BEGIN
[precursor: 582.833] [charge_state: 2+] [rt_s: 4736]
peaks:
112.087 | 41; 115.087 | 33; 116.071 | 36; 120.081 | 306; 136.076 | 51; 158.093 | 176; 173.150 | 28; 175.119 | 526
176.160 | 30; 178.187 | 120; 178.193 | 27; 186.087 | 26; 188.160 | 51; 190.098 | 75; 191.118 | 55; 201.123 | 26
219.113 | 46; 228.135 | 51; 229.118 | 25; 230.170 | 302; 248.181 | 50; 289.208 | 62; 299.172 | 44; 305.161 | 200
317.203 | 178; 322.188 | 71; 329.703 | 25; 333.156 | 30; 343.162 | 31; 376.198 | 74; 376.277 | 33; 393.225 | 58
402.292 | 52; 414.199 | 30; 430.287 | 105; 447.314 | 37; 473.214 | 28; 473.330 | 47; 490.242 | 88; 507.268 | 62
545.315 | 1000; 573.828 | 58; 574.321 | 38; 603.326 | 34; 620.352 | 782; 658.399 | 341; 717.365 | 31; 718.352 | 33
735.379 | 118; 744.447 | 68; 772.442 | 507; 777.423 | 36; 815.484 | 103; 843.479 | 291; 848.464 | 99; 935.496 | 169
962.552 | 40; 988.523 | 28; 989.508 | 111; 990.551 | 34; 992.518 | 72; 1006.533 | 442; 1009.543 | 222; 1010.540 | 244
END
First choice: (+229.16)-SLDINAFR
Match probability: 99%
Modified residues: a TMT 6/10/11-plex tag on the N-terminus; Elemental formula: C49[13C]4H86N13[15N]O15; Matched intensity: 76%; Bond coverage: 7 of 7; Precursor neutral mass: 1163.651 Da
Peak annotations:
immonium R-NH3 112.087
immonium F 120.081
y1-NH3 158.093
y1 175.119
internal-NA 186.087
internal-AF-CO 191.118
internal-LD-CO 201.123
internal-AF 219.113
internal-IN 228.135
internal-LD 229.118
intact tag 230.170
a1 289.208
internal-INA 299.172
y2-NH3 305.161
b1 317.203
y2 322.188
internal-NAF 333.156
internal-DIN 343.162
y3-NH3 376.198
y3 393.225
a2 402.292
internal-DINA 414.199
b2 430.287
y4-NH3 490.242
y4 507.268
b3 545.315
parent-H2O++ 573.828
parent-NH3++ 574.321
y5-NH3 603.326
y5 620.352
b4 658.399
y6-H2O 717.365
y6-NH3 718.352
y6 735.379
a5 744.447
b5 772.442
a6 815.484
b6 843.479
y7 848.464
a7 962.552
b7 990.551

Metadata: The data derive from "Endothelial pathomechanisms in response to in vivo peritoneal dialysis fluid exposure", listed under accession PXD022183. Species: Homo sapiens. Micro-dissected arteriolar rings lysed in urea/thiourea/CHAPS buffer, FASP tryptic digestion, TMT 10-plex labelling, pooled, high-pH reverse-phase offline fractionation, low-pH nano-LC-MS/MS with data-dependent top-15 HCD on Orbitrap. Proteins were digested with trypsin. Acquired on Q Exactive with HCD.